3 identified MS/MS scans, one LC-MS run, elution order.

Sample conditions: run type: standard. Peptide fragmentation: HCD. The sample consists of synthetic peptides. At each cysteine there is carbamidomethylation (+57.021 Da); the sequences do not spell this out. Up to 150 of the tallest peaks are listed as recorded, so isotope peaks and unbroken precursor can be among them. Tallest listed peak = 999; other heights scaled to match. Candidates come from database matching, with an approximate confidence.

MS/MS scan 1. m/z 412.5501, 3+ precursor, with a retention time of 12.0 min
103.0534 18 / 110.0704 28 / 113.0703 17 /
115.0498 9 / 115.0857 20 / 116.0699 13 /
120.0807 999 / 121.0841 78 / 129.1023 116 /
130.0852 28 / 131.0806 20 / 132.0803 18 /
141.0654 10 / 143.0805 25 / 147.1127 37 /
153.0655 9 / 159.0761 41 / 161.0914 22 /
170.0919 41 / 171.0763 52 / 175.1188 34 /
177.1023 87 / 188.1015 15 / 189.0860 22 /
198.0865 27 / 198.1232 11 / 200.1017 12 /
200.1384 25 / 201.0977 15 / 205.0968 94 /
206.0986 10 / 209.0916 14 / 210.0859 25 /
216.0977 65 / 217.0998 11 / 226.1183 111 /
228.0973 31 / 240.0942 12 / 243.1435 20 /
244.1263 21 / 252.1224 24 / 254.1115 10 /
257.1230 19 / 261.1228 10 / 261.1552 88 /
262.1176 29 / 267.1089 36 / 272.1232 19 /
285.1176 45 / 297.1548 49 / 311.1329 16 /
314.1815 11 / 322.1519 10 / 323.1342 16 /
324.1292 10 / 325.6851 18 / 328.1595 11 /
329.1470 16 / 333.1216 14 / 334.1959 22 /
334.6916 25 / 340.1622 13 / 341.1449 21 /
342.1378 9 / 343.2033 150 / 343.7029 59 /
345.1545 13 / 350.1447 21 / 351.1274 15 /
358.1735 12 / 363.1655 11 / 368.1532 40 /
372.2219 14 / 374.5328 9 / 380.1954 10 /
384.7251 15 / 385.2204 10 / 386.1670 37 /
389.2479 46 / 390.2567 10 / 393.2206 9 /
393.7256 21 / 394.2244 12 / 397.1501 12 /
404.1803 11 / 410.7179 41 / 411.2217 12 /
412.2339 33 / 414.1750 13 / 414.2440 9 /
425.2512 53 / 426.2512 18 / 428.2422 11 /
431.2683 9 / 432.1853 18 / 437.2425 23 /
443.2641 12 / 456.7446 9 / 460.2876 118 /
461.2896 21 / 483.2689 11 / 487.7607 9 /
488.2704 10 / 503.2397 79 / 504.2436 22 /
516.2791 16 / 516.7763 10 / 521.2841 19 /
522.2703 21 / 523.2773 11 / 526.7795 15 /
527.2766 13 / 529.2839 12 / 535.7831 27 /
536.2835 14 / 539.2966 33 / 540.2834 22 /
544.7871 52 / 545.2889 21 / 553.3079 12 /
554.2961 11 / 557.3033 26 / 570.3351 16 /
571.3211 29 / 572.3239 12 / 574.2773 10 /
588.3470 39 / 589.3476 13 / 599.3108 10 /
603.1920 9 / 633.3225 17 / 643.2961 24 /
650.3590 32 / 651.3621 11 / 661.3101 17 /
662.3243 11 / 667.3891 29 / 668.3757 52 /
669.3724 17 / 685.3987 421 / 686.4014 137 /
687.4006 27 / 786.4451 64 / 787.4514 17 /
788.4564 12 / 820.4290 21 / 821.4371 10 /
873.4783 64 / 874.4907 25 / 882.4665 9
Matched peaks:
| m/z | ion |
|---|---|
| 147.1127 | y1+ |
| 261.1552 | y2+ |
| 131.0806 | y2++ |
| 389.2479 | y3+ |
| 460.2876 | y4+ |
| 588.3470 | y5+ |
| 685.3987 | y6+ |
| 343.2033 | y6++ |
| 786.4451 | y7+ |
| 393.7256 | y7++ |
| 873.4783 | y8+ |
| 437.2425 | y8++ |
| 516.2791 | y10++ |
| 544.7871 | y11++ |
| 205.0968 | b2+ |
| 262.1176 | b3+ |
| 363.1655 | b4+ |
| 129.1023 | y1-H2O+ |
| 130.0852 | y1-NH3+ |
| 243.1435 | y2-H2O+ |
| 244.1263 | y2-NH3+ |
| 372.2219 | y3-NH3+ |
| 443.2641 | y4-NH3+ |
| 571.3211 | y5-NH3+ |
| 668.3757 | y6-NH3+ |
| 334.6916 | y6-NH3++ |
| 384.7251 | y7-H2O++ |
| 535.7831 | y11-H2O++ |
| 345.1545 | b4-H2O+ |
| 432.1853 | b5-H2O+ |
| 177.1023 | a2+ |
| 115.0498 | internal GG |
| 141.0654 | internal GT-H2O |
| 159.0761 | internal GT |
| 161.0914 | internal TS-CO |
| 171.0763 | internal TS-H2O |
| 189.0860 | internal TS |
| 198.0865 | internal GGT-H2O |
| 198.1232 | internal PQ-CO |
| 200.1017 | internal QA |
| 200.1384 | internal AK |
| 216.0977 | internal GGT |
| 226.1183 | internal PQ |
| 297.1548 | internal PQA |
| 314.1815 | internal AKN |
| 425.2512 | internal PQAK |
| 539.2966 | internal PQAKN |
| 120.0807 | imm(F) |
| 121.0841 | imm(F) isotope |
| 206.0986 | b2+ isotope |
| 217.0998 | internal GGT isotope |
| 343.7029 | y6++ isotope |
| 394.2244 | y7++ isotope |
| 426.2512 | internal PQAK isotope |
| 461.2896 | y4+ isotope |
| 516.7763 | y10++ isotope |
| 536.2835 | y11-H2O++ isotope |
| 545.2889 | y11++ isotope |
| 572.3239 | y5-NH3+ isotope |
| 589.3476 | y5+ isotope |
| 686.4014 | y6+ isotope |
| 687.4006 | y6+ 2nd isotope |
| 787.4514 | y7+ isotope |
| 788.4564 | y7+ 2nd isotope |
Suggested sequence: FGGTSTPQAKNK, 99%
Theoretical neutral mass: 1234.6306 Da
Matched intensity: 71%

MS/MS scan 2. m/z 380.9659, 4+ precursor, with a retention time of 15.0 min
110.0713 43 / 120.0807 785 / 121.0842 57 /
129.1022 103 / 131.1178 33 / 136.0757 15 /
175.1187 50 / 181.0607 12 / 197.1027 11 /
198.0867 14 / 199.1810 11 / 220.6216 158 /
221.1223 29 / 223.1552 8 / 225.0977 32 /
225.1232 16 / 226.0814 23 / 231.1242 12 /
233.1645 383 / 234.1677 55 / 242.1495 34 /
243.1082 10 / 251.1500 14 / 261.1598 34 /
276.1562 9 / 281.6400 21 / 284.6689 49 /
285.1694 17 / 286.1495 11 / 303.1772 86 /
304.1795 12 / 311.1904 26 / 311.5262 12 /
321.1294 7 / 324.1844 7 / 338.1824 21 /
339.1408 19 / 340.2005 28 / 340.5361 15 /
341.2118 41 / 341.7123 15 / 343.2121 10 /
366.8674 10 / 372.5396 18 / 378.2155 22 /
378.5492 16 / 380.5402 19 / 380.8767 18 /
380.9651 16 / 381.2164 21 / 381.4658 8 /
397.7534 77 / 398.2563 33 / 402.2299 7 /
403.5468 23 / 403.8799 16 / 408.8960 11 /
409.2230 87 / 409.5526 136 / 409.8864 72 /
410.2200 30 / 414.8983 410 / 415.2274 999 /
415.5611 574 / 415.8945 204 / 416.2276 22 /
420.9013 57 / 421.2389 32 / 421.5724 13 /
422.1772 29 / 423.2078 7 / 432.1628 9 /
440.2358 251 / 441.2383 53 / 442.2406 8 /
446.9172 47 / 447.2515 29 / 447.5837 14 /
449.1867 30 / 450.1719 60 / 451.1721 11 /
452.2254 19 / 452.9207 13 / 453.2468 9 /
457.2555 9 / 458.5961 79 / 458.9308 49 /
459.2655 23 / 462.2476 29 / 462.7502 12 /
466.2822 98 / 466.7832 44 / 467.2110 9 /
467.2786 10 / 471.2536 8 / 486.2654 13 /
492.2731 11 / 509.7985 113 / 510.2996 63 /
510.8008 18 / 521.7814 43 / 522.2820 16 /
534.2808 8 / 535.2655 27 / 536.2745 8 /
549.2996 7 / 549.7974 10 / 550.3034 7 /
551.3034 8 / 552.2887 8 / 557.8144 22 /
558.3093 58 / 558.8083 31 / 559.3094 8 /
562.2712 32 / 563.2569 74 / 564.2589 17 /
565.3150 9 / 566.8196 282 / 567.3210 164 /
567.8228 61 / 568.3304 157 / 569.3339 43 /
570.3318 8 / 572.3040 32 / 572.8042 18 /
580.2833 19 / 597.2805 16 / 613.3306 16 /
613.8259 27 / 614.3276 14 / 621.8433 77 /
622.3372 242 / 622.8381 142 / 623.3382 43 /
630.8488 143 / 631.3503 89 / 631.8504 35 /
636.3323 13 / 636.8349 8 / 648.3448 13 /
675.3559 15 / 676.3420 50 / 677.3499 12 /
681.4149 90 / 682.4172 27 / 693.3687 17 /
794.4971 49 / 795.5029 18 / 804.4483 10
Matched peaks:
| m/z | ion |
|---|---|
| 175.1187 | y1+ |
| 303.1772 | y2+ |
| 440.2358 | y3+ |
| 220.6216 | y3++ |
| 284.6689 | y4++ |
| 681.4149 | y5+ |
| 341.2118 | y5++ |
| 794.4971 | y6+ |
| 397.7534 | y6++ |
| 466.2822 | y7++ |
| 311.1904 | y7+++ |
| 509.7985 | y8++ |
| 340.2005 | y8+++ |
| 566.8196 | y9++ |
| 378.2155 | y9+++ |
| 630.8488 | y10++ |
| 420.9013 | y10+++ |
| 458.5961 | y11+++ |
| 261.1598 | b2+ |
| 286.1495 | y2-NH3+ |
| 423.2078 | y3-NH3+ |
| 551.3034 | y4-NH3+ |
| 276.1562 | y4-NH3++ |
| 557.8144 | y9-H2O++ |
| 558.3093 | y9-NH3++ |
| 621.8433 | y10-H2O++ |
| 622.3372 | y10-NH3++ |
| 233.1645 | a2+ |
| 380.9651 | precursor++++ |
| 197.1027 | internal SH-CO |
| 223.1552 | internal HL-CO |
| 225.0977 | internal SH |
| 242.1495 | internal IQ |
| 243.1082 | internal QN |
| 251.1500 | internal HL |
| 321.1294 | internal NSH-H2O |
| 338.1824 | internal SHL |
| 339.1408 | internal NSH |
| 452.2254 | internal NSHL |
| 110.0713 | imm(H) |
| 120.0807 | imm(F) |
| 121.0842 | imm(F) isotope |
| 221.1223 | y3++ isotope |
| 234.1677 | a2+ isotope |
| 285.1694 | y4++ isotope |
| 304.1795 | y2+ isotope |
| 311.5262 | y7+++ isotope |
| 340.5361 | y8+++ isotope |
| 341.7123 | y5++ isotope |
| 378.5492 | y9+++ isotope |
| 381.2164 | precursor++++ isotope |
| 381.4658 | precursor++++ 2nd isotope |
| 398.2563 | y6++ isotope |
| 421.2389 | y10+++ isotope |
| 421.5724 | y10+++ 2nd isotope |
| 441.2383 | y3+ isotope |
| 442.2406 | y3+ 2nd isotope |
| 458.9308 | y11+++ isotope |
| 459.2655 | y11+++ 2nd isotope |
| 466.7832 | y7++ isotope |
| 510.2996 | y8++ isotope |
| 510.8008 | y8++ 2nd isotope |
| 558.8083 | y9-NH3++ isotope |
| 559.3094 | y9-NH3++ 2nd isotope |
| 567.3210 | y9++ isotope |
| 567.8228 | y9++ 2nd isotope |
| 622.8381 | y10-NH3++ isotope |
| 623.3382 | y10-NH3++ 2nd isotope |
| 631.3503 | y10++ isotope |
| 631.8504 | y10++ 2nd isotope |
| 682.4172 | y5+ isotope |
| 795.5029 | y6+ isotope |
Suggested sequence: FIQNSHLIKHQR, 99%
Theoretical neutral mass: 1519.8372 Da
Matched intensity: 54%

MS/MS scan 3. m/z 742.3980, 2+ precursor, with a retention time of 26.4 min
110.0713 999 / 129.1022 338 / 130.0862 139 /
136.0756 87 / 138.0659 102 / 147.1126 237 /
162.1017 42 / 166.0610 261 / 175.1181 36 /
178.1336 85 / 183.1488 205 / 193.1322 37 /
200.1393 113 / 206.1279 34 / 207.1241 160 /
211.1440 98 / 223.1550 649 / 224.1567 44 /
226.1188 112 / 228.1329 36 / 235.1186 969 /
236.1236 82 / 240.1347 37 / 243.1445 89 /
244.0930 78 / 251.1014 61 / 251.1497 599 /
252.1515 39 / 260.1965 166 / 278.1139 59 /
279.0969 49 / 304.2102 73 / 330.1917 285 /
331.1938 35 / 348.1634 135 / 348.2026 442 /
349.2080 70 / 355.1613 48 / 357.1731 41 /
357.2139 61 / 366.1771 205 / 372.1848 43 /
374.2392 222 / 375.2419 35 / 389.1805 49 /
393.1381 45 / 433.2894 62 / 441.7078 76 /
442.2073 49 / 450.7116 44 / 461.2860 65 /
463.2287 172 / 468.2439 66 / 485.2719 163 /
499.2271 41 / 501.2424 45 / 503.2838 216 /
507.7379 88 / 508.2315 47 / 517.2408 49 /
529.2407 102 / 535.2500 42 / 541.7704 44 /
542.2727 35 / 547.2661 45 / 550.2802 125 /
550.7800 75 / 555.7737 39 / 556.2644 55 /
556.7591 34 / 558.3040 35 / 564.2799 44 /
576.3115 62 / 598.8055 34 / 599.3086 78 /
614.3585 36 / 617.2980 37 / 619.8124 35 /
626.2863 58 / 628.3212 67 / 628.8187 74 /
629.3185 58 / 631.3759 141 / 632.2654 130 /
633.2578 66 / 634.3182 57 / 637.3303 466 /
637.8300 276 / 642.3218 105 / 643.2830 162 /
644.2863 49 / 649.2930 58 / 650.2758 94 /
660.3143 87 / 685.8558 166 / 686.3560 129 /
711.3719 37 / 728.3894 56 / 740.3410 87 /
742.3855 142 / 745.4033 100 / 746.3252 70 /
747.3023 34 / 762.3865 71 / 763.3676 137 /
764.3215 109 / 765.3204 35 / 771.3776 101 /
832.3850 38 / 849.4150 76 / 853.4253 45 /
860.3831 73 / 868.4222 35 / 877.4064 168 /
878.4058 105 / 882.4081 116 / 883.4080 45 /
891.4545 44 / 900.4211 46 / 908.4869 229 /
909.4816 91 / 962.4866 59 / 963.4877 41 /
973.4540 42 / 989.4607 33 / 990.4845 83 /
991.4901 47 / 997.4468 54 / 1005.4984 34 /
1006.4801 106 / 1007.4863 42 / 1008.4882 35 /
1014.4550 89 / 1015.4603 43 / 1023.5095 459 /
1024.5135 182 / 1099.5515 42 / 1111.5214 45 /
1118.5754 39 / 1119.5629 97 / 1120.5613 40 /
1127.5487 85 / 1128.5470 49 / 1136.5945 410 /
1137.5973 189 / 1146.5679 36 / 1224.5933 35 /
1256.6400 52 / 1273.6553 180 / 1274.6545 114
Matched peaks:
| m/z | ion |
|---|---|
| 147.1126 | y1+ |
| 260.1965 | y2+ |
| 374.2392 | y3+ |
| 503.2838 | y4+ |
| 631.3759 | y5+ |
| 908.4869 | y7+ |
| 1023.5095 | y8+ |
| 1136.5945 | y9+ |
| 1273.6553 | y10+ |
| 637.3303 | y10++ |
| 685.8558 | y11++ |
| 211.1440 | b2+ |
| 348.2026 | b3+ |
| 461.2860 | b4+ |
| 576.3115 | b5+ |
| 853.4253 | b7+ |
| 1224.5933 | b10+ |
| 129.1022 | y1-H2O+ |
| 130.0862 | y1-NH3+ |
| 357.2139 | y3-NH3+ |
| 485.2719 | y4-H2O+ |
| 728.3894 | y6-NH3+ |
| 891.4545 | y7-NH3+ |
| 1005.4984 | y8-H2O+ |
| 1006.4801 | y8-NH3+ |
| 1118.5754 | y9-H2O+ |
| 1119.5629 | y9-NH3+ |
| 628.3212 | y10-H2O++ |
| 628.8187 | y10-NH3++ |
| 193.1322 | b2-H2O+ |
| 330.1917 | b3-H2O+ |
| 558.3040 | b5-H2O+ |
| 547.2661 | b9-NH3++ |
| 183.1488 | a2+ |
| 433.2894 | a4+ |
| 200.1393 | internal NL-CO |
| 207.1241 | internal PH-CO |
| 223.1550 | internal HL-CO |
| 228.1329 | internal NL |
| 235.1186 | internal PH |
| 243.1445 | internal NK |
| 244.0930 | internal EN |
| 251.1014 | internal DY-CO |
| 251.1497 | internal HL |
| 278.1139 | internal YN |
| 279.0969 | internal DY |
| 366.1771 | internal HLD |
| 372.1848 | internal NKE |
| 393.1381 | internal DYN |
| 463.2287 | internal PHLD |
| 529.2407 | internal HLDY |
| 535.2500 | internal YNKE |
| 110.0713 | imm(H) |
| 136.0756 | imm(Y) |
| 224.1567 | internal HL-CO isotope |
| 236.1236 | internal PH isotope |
| 252.1515 | internal HL isotope |
| 331.1938 | b3-H2O+ isotope |
| 349.2080 | b3+ isotope |
| 375.2419 | y3+ isotope |
| 629.3185 | y10-NH3++ isotope |
| 637.8300 | y10++ isotope |
| 686.3560 | y11++ isotope |
| 1007.4863 | y8-NH3+ isotope |
| 1008.4882 | y8-NH3+ 2nd isotope |
| 1024.5135 | y8+ isotope |
| 1120.5613 | y9-NH3+ isotope |
| 1137.5973 | y9+ isotope |
| 1274.6545 | y10+ isotope |
Suggested sequence: LPHLDYNKENLK, 99%
Theoretical neutral mass: 1482.7831 Da
Matched intensity: 67%